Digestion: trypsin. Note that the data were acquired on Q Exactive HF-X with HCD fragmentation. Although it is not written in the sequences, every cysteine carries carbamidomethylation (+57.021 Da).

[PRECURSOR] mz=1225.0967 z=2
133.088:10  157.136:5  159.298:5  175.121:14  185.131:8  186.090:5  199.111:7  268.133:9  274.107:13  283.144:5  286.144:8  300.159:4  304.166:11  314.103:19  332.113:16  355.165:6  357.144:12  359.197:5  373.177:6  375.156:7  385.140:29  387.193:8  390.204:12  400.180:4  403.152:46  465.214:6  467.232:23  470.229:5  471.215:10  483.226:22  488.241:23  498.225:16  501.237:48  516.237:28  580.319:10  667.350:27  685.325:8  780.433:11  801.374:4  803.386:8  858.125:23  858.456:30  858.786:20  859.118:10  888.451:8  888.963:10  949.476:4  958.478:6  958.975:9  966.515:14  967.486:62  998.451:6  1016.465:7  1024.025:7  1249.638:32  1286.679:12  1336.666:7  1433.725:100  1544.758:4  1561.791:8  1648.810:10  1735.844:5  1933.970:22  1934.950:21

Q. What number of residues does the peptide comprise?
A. 22 amino acid residues.

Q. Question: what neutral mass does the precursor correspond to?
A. A neutral mass of 2448.179 Da follows from (m/z − 1.00728) × 2.

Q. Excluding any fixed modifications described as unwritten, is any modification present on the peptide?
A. No, there is none to report.

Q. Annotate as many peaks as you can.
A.
  157.14 int(AL-CO)
  175.12 y1+
  185.13 int(AL)
  199.11 int(PT)
  268.13 int(PTS-H2O)
  274.11 int(SDA)
  286.14 int(PTS)
  300.16 int(DAL)
  304.17 y2+
  314.10 b3-H2O+
  332.11 b3+
  373.18 int(PTSS)
  375.16 a4+
  385.14 b4-H2O+
  387.19 int(SDAL)
  403.15 b4+
  467.23 y3+
  488.24 a5+
  498.23 b5-H2O+
  501.24 int(PTSSQ)
  516.24 b5+
  580.32 y4+
  667.35 y5+
  780.43 y6+
  801.37 b8+
  958.48 y17-H2O++
  958.98 y17-NH3++
  966.52 y7+
  967.49 y17++
  998.45 b10-H2O+
  1016.47 b10+
  1024.03 y18++
  1249.64 y10+
  1336.67 y11+
  1433.73 y12+
  1544.76 y13-NH3+
  1561.79 y13+
  1648.81 y14+
  1735.84 y15+
  1933.97 y17+

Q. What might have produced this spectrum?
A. ESDALPTSSQPSPGEWLSLYER (0.99)